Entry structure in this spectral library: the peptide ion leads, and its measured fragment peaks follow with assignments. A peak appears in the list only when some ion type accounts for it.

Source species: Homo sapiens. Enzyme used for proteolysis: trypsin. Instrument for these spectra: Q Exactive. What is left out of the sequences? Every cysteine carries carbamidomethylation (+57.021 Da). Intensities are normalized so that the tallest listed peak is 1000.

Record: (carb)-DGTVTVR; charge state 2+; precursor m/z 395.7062
mz:131.05 ab:288 assignment:a1
mz:159.04 ab:251 assignment:b1
mz:175.12 ab:530 assignment:y1
mz:198.05 ab:24 assignment:b2-H2O
mz:216.06 ab:61 assignment:b2
mz:257.16 ab:70 assignment:y2-NH3
mz:274.19 ab:107 assignment:y2
mz:279.17 ab:60 assignment:y5-H2O++
mz:299.10 ab:132 assignment:b3-H2O
mz:307.68 ab:142 assignment:y6-H2O++
mz:358.21 ab:31 assignment:y3-NH3
mz:375.23 ab:1000 assignment:y3
mz:456.29 ab:74 assignment:y4-H2O
mz:474.30 ab:754 assignment:y4
mz:575.35 ab:104 assignment:y5
mz:614.36 ab:104 assignment:y6-H2O
mz:632.37 ab:342 assignment:y6
Match probability: 0.85

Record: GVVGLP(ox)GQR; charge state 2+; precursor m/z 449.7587
mz:129.10 ab:407 assignment:a2
mz:157.10 ab:236 assignment:b2
mz:175.12 ab:125 assignment:y1
mz:237.13 ab:95 assignment:y4++
mz:256.17 ab:26 assignment:b3
mz:285.19 ab:20 assignment:a4
mz:299.13 ab:58 assignment:int P(ox)GQ
mz:313.19 ab:34 assignment:b4
mz:360.20 ab:60 assignment:y3
mz:456.22 ab:223 assignment:y4-NH3
mz:473.25 ab:1000 assignment:y4
mz:586.33 ab:98 assignment:y5
mz:643.35 ab:951 assignment:y6
mz:742.42 ab:387 assignment:y7
Match probability: 0.90